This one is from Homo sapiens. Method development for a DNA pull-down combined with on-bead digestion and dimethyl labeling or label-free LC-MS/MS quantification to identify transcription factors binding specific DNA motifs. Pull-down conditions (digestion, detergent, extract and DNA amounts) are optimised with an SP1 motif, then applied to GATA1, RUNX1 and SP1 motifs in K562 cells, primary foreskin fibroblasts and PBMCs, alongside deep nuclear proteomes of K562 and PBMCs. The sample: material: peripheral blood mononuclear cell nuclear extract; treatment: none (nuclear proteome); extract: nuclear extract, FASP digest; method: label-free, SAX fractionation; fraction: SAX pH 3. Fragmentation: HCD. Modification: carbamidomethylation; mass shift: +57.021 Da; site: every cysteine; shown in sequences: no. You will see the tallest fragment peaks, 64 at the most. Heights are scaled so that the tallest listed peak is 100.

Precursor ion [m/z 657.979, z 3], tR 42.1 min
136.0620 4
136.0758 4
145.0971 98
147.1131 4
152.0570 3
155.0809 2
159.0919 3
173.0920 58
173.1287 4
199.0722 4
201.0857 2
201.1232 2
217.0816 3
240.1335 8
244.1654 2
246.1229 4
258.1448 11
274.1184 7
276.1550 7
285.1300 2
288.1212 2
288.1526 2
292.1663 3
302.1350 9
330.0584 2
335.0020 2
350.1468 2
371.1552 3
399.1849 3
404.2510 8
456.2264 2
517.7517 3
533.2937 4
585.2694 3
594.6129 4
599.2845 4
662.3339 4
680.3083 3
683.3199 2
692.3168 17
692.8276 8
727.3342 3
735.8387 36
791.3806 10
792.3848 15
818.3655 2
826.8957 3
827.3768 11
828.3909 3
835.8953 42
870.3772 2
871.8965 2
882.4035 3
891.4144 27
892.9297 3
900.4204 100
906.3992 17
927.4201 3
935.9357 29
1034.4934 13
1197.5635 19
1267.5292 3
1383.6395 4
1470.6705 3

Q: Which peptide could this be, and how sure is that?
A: TAESLSWYKDEEEKEK, 0.99

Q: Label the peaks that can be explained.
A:
136.0758 → imm(Y)
145.0971 → a2
147.1131 → y1
155.0809 → b2-H2O
159.0919 → imm(W)
173.0920 → b2
173.1287 → int. SL-CO
199.0722 → int. ES-H2O
201.0857 → int. AE
201.1232 → int. SL
217.0816 → int. ES
246.1229 → int. SW-CO
258.1448 → y2-H2O
274.1184 → int. SW
276.1550 → y2
288.1212 → int. AES
288.1526 → int. SLS
292.1663 → int. YK
302.1350 → b3
350.1468 → int. WY
371.1552 → b4-H2O
404.2510 → y3
517.7517 → y8++
533.2937 → y4
599.2845 → y9++
662.3339 → y5
683.3199 → y10-H2O++
692.3168 → y10++
727.3342 → y11-NH3++
735.8387 → y11++
791.3806 → y6
792.3848 → y12++
826.8957 → y13-H2O++
827.3768 → y13-NH3++
835.8953 → y13++
891.4144 → y14-H2O++
900.4204 → y14++
906.3992 → y7
927.4201 → y15-NH3++
935.9357 → y15++
1034.4934 → y8
1197.5635 → y9
1383.6395 → y10
1470.6705 → y11

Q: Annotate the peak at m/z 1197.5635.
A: m/z 1197.5635 is labelled y9, which refers to the last 9 residues (YKDEEEKEK), charge 1+.

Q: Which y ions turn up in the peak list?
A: y1, y2, y3, y4, y5, y6, y7, y8, y9, y10, y11, y12, y13, y14 and y15.

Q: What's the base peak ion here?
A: You are looking at y14++ at m/z 900.4204, which corresponds to the last 14 residues (ESLSWYKDEEEKEK), charge 2+.

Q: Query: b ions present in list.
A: b2 and b3.